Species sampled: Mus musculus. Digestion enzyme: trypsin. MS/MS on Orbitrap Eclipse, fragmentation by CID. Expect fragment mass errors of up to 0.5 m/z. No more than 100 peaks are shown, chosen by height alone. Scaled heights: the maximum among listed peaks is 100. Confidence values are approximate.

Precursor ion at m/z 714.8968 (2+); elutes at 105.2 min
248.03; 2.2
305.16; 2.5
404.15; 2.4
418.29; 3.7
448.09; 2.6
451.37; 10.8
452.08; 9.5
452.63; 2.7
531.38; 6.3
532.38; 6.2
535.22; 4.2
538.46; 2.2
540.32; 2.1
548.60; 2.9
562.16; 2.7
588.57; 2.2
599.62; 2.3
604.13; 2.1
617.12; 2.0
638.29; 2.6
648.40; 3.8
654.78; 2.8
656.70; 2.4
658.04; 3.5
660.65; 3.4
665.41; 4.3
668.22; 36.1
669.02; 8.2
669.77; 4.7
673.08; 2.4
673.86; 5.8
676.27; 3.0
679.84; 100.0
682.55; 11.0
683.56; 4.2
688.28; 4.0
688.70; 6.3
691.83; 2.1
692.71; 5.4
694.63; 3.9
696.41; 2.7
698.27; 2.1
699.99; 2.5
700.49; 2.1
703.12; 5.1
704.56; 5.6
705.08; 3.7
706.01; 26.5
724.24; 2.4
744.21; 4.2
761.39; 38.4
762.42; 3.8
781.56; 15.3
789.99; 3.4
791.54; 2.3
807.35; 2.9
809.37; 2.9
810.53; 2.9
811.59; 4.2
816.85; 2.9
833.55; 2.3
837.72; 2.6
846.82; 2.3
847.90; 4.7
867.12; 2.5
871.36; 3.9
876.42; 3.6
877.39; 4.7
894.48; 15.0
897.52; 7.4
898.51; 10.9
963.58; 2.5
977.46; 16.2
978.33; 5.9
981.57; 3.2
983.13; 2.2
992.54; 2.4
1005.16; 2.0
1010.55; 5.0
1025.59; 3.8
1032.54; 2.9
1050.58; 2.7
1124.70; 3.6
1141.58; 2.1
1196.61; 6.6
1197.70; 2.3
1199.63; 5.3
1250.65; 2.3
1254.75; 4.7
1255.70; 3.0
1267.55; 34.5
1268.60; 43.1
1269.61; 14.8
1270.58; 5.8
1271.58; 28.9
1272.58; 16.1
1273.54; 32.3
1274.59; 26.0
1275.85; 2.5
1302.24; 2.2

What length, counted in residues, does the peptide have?
Residues: 9.

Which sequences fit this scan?
#1 (tmtpro)-FTDLISC(cam)IR	firm, 99%

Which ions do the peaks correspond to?
761.39 y(6)+
668.22 b(3)+
706.01 p-H2O++
977.46 y(8)+
781.56 b(4)+
894.48 b(5)+
452.08 b(1)+
669.02 b(3)+ isotope
978.33 y(8)+ isotope
1254.75 b(8)+
648.40 y(5)+
762.42 y(6)+ isotope
981.57 b(6)+
1255.70 b(8)+ isotope
448.09 y(3)+
963.58 b(6)-H2O+
1141.58 b(7)+